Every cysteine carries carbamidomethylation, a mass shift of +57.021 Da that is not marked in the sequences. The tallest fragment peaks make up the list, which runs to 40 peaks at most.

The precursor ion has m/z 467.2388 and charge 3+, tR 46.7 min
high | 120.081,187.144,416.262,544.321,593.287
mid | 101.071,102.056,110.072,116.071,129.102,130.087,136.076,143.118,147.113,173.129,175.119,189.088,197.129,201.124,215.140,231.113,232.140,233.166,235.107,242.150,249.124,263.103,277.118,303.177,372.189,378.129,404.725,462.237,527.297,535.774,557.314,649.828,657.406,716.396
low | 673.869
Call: TIDFDAYSVGRR (confidence 99%)
PTMs: none | Elemental formula: C61H94N18O20 | Share of listed intensity explained: 52% | Bonds covered: 6 of 11 | Measured neutral mass: 1398.695 Da
Explained peaks: y1 = 175.119, y7²⁺ = 404.725, y8²⁺ = 462.237, y9²⁺ = 535.774, y10²⁺ = 593.287, y11²⁺ = 649.828, b2 = 215.140, y5-NH3 = 557.314, b2-H2O = 197.129, a2 = 187.144, int AY = 235.107, int DF = 263.103, int DFD = 378.129, immonium F = 120.081, immonium Y = 136.076

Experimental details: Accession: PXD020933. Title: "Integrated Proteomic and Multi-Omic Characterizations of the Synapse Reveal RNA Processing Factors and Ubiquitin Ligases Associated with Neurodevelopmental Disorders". The study's record names Homo sapiens and Mus musculus. The sample: strain: hiPSC-derived induced neurons; material: induced neurons; time: 3 weeks; extract: postsynaptic density fraction. The enzyme used for digestion was trypsin. The instrument was Q Exactive, and the fragmentation method was HCD.